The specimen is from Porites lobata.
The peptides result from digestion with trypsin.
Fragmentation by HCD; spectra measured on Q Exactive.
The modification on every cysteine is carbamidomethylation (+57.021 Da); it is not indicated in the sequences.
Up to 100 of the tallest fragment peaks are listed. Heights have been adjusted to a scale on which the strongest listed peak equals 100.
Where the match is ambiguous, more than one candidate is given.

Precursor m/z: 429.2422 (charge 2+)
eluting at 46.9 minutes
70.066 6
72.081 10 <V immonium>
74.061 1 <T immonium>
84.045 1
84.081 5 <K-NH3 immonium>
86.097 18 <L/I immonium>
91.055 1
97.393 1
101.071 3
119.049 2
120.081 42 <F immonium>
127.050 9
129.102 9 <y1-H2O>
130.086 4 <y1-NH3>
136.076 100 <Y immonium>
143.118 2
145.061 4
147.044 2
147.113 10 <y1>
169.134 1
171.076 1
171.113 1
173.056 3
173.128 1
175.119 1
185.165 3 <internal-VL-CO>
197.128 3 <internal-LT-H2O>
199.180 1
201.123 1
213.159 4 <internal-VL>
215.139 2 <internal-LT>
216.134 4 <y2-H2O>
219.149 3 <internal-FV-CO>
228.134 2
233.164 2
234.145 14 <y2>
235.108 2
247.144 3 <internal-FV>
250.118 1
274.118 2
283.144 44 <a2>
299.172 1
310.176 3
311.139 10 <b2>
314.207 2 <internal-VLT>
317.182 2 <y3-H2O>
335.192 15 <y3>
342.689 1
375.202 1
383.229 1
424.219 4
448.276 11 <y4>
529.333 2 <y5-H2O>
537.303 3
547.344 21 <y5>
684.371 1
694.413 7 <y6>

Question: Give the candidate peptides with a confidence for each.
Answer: YFVLTSK
Confidence: very strong

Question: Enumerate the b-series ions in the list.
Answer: b2.